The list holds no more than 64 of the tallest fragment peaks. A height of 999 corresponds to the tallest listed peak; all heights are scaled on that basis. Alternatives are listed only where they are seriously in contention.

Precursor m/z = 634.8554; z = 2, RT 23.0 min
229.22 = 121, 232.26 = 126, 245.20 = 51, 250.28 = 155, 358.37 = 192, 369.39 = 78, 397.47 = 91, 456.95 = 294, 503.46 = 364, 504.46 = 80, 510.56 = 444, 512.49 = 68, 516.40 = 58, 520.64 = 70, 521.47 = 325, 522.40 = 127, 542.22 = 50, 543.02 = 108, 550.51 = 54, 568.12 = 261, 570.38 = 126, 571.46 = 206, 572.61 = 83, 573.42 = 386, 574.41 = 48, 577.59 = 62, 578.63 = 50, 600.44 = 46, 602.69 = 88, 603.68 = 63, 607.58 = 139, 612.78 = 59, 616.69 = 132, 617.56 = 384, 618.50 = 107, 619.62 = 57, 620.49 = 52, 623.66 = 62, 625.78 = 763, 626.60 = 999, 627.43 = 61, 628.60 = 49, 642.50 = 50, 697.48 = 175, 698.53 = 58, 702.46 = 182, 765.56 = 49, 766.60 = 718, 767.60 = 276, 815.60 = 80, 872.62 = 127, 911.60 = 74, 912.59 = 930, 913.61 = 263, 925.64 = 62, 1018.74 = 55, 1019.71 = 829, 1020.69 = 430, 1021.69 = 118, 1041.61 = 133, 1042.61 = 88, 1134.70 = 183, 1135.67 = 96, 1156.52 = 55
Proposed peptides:
- K[+6.0201]DPGVPNSAPFK[+6.0201] (less likely, 25%)
Observed mass: 1267.696 Da
Peak identities: y3 = 397.47, y7 = 766.60, y10 = 1019.71, y10^2 = 510.56, y11 = 1134.70, y11^2 = 568.12, b2 = 250.28, b5 = 503.46, b6 = 600.44, b9 = 872.62, b2-H2O = 232.26, b7-NH3 = 697.48, prec-H2O^2 = 625.78, b5 iso1 = 504.46, b7-NH3 iso1 = 698.53, y7 iso1 = 767.60, y10 iso1 = 1020.69, y11 iso1 = 1135.67

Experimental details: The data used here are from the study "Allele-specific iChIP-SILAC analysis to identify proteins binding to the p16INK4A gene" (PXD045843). The specimen is from Homo sapiens. Digestion of the proteins employed trypsin. The peptide ions were fragmented by CID; the mass spectrometer was LTQ Orbitrap Velos. Fragments were measured at unit resolution, so match them within 0.5 m/z.